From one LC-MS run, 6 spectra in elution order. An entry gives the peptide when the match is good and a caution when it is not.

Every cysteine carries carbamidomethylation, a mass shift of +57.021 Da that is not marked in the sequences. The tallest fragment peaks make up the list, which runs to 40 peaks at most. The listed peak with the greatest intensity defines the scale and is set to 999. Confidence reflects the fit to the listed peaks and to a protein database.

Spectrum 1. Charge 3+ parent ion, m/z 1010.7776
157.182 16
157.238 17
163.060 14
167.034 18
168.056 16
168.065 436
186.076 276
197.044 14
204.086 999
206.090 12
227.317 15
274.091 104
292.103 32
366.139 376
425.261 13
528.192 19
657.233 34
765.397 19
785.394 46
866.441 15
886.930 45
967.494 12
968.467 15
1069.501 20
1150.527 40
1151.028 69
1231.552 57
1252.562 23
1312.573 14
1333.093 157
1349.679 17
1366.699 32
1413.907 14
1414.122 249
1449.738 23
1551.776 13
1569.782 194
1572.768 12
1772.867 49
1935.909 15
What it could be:
  VVNSTTGPGEHLR, glycosylated (about 1664 Da of glycan, composition uncertain) | strong
Peak assignments: y3 (425.261), y7 (765.397), y8 (866.441), y9 (967.494), oxonium HexNAc-2H2O (168.065), oxonium HexNAc-H2O (186.076), oxonium HexNAc (204.086), oxonium HexHexNAc (366.139), oxonium Hex2HexNAc (528.192), Y1++ (785.394), Y2++ (886.930), Y0 (1366.699), Y1 (1569.782), Y2 (1772.867)

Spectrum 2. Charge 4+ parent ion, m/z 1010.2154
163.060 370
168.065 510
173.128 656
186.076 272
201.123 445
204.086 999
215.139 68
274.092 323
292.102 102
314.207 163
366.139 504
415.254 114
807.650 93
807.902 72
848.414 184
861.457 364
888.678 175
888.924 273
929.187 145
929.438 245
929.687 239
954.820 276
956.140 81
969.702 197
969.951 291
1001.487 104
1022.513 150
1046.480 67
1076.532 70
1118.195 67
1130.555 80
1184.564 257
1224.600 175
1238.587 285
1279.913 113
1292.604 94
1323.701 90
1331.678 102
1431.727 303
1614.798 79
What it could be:
  TVLTPATNHMGNVTFTIPANREFK with an N-glycan of about 1378 Da, composition not settled | strong
Peak assignments: y7 (861.457), y11 (1323.701), b2 (201.123), b3 (314.207), b4 (415.254), a2 (173.128), oxonium HexNAc-2H2O (168.065), oxonium HexNAc-H2O (186.076), oxonium HexNAc (204.086), oxonium HexHexNAc (366.139), Y3++++ (807.650), Y5++++ (888.678), Y1+++ (954.820), Y2+++ (1022.513), Y3+++ (1076.532), Y4+++ (1130.555), Y5+++ (1184.564), Y1++ (1431.727), int LT (215.139), Y3++++ iso1 (807.902), Y5++++ iso1 (888.924)

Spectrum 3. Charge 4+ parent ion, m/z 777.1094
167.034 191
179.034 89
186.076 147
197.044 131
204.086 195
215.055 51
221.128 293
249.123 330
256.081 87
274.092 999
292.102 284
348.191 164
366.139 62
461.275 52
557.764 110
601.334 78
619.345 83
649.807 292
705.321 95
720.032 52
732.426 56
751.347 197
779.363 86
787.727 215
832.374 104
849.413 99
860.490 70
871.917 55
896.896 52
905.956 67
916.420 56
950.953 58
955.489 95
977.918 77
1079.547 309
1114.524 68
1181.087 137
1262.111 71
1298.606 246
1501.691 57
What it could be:
  TFVLSALQPSPTHSSSNTQR with O-linked sugar of composition HexNAc1Hex1NeuAc2 (+947.323 Da); the site is not settled | strong
Peak assignments: y7 (779.363), y8 (916.420), y10 (1114.524), y10++ (557.764), y12 (1298.606), y12++ (649.807), y16++ (849.413), y17++ (905.956), y18++ (955.489), b2 (249.123), b3 (348.191), b4 (461.275), b6 (619.345), b7 (732.426), b8 (860.490), y13-NH3++ (705.321), b6-H2O (601.334), a2 (221.128), oxonium HexNAc-H2O (186.076), oxonium HexNAc (204.086), oxonium NeuAc-H2O (274.092), oxonium NeuAc (292.102), oxonium HexHexNAc (366.139), Y0+++ (720.032), Y1+++ (787.727), Y0++ (1079.547), Y1++ (1181.087)

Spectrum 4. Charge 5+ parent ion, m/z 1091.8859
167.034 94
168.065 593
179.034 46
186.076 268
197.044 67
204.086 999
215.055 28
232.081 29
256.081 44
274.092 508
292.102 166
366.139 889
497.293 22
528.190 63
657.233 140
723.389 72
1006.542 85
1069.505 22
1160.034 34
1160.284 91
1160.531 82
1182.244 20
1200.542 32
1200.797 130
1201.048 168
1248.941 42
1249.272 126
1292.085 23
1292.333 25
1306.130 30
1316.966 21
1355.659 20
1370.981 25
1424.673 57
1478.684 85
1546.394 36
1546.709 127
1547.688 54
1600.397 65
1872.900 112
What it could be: unassigned

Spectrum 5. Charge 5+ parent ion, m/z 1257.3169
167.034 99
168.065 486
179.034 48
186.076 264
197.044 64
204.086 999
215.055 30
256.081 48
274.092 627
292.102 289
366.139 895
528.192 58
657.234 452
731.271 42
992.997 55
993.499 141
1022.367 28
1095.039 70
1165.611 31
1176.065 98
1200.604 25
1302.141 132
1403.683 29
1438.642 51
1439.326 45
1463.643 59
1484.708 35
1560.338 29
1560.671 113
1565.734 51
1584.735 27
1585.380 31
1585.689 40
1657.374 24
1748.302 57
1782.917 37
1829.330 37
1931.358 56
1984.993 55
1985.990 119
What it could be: not identified

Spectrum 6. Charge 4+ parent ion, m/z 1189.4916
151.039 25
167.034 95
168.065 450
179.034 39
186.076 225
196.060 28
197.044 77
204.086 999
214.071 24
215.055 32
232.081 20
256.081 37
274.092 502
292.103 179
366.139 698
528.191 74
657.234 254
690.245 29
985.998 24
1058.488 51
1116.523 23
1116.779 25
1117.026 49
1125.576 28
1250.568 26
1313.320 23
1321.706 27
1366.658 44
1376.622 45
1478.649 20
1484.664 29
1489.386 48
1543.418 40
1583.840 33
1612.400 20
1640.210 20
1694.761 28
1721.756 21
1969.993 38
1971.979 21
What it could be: no confident match

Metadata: Proteolysis was carried out with trypsin. The experiment used HCD for fragmentation.